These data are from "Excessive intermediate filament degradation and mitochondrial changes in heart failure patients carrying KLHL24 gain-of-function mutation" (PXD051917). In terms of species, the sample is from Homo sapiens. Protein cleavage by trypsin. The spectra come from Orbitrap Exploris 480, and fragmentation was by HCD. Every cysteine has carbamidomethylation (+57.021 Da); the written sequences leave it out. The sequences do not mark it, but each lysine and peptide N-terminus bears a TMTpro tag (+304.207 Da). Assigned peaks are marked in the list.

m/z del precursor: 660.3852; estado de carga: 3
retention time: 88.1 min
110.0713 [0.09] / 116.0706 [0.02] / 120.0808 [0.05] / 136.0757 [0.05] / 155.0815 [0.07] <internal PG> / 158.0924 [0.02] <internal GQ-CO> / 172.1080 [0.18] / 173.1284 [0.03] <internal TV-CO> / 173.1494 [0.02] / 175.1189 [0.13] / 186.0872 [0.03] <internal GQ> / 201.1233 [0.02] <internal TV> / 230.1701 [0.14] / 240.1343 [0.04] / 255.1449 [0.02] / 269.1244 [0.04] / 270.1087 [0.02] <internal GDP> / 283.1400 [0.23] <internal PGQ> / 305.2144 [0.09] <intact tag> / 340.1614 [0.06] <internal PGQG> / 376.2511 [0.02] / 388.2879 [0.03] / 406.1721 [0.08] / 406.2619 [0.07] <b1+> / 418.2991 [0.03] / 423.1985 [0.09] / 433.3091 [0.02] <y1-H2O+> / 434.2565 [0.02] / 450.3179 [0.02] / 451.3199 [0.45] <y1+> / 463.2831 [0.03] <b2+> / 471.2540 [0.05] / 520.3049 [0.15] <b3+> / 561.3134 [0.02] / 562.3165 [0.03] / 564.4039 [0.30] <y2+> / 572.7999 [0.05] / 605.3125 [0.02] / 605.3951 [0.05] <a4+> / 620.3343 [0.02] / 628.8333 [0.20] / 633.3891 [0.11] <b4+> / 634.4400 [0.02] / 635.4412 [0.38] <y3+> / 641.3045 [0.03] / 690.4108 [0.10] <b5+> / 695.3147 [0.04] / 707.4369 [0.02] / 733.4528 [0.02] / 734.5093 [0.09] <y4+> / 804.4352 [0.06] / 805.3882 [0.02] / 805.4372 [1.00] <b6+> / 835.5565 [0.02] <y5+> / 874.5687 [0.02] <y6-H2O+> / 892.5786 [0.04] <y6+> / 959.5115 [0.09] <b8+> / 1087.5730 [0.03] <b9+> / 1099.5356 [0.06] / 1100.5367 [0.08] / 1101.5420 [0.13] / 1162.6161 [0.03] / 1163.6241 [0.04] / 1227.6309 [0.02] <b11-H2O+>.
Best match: TGGLGDPGQGTVALK
Chance of being right: 99%
Modified residues: only the fixed ones
Theoretical neutral mass: 1978.1344 Da
Precursor error: -0.3 ppm
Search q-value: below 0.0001
From protein: Unconventional myosin-XVIIIb (MYO18B, Q8IUG5)
Residues: 218-232